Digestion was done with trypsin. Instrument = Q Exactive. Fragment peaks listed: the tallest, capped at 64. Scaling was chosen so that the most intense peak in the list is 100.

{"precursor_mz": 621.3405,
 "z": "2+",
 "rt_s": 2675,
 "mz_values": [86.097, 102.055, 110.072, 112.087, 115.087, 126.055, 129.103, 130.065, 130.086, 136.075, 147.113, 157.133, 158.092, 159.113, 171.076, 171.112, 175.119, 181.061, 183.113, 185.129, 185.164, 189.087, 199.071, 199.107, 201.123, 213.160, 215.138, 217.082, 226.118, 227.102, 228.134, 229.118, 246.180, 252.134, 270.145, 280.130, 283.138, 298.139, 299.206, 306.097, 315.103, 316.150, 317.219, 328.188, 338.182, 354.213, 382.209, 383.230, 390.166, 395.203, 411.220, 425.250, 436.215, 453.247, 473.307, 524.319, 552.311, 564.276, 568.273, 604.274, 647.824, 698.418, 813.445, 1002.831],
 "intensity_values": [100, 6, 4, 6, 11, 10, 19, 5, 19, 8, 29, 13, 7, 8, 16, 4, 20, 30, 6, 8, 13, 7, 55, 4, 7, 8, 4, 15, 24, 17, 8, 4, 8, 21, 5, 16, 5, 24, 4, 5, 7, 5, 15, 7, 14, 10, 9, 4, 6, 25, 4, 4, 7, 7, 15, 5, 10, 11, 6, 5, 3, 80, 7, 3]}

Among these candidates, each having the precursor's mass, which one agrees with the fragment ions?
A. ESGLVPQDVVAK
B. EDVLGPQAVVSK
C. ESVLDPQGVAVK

Final answer: C, ESVLDPQGVAVK. Series b and y, matched ions: 3 for A, 1 for B and 8 for C.

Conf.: confident
Peak assignments:
  147.113 y1
  246.180 y2
  317.219 y3
  473.307 y5
  698.418 y7
  813.445 y8
  217.082 b2
  316.150 b3
  129.103 y1-H2O
  130.086 y1-NH3
  299.206 y3-H2O
  199.071 b2-H2O
  298.139 b3-H2O
  411.220 b4-H2O
  102.055 a1
  189.087 a2
  171.112 int(VA)
  185.164 int(VL-CO)
  201.123 int(LD-CO)
  213.160 int(VL)
  226.118 int(PQ)
  228.134 int(GVA)
  229.118 int(LD)
  283.138 int(PQG)
  328.188 int(VLD)
  382.209 int(PQGV)
  453.247 int(PQGVA)
  552.311 int(PQGVAV)
  86.097 immonium L/I